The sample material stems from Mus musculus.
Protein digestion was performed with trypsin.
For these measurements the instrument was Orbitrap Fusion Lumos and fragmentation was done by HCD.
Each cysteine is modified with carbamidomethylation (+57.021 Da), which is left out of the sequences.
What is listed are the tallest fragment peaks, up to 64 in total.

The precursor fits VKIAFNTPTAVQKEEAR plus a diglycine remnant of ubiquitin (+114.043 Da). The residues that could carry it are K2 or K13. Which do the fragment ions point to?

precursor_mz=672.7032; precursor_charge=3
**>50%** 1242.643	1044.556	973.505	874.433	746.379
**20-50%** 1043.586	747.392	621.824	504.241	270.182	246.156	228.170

VKIAFNTPTAVQK(+114.04)EEAR, modified at K13. The fragment evidence, y5 at 746.379, y6 at 874.433 and y10 at 1242.643, agrees with K13 but not with K2.

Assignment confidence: very strong
Assignments:
* 228.170 = b2
* 246.156 = y2
* 504.241 = y4
* 621.824 = y10²⁺
* 746.379 = y5
* 874.433 = y6
* 973.505 = y7
* 1043.586 = b10
* 1242.643 = y10